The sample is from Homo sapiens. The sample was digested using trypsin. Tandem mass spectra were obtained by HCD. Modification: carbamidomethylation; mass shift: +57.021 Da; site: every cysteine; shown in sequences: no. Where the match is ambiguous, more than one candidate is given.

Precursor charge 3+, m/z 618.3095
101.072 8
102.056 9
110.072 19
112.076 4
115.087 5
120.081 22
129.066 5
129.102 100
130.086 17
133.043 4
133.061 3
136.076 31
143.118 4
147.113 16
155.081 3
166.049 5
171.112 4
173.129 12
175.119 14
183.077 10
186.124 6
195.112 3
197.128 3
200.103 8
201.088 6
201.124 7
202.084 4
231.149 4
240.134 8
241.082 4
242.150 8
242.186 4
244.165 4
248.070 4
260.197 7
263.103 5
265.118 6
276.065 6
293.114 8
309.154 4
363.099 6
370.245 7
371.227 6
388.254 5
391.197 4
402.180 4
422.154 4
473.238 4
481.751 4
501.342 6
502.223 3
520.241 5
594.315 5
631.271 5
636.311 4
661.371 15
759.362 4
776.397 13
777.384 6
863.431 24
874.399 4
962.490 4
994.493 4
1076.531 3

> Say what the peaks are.
- 101.072: imm(Q)
- 102.056: imm(E)
- 120.081: imm(F)
- 129.102: y1-18
- 130.086: y1-17
- 133.043: imm(C(cam))
- 147.113: y1
- 242.186: y2-18
- 260.197: y2
- 363.099: int SN[Deamidated]C
- 370.245: y3-18
- 371.227: y3-17
- 388.254: y3
- 391.197: b3
- 402.180: int CIQ
- 473.238: y8-17^2
- 481.751: y8^2
- 501.342: y4
- 502.223: b4-18
- 520.241: b4
- 661.371: y5
- 759.362: b6-18
- 776.397: y6
- 777.384: b6
- 863.431: y7
- 874.399: b7-17
- 962.490: y8
- 1076.531: y9

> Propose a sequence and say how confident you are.
KFDEKENVSN[Deamidated]CIQLK - 99%

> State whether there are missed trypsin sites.
Yes, 2; the enzyme did not cut after K1 and K5.

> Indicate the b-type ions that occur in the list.
b3, b4 and b6.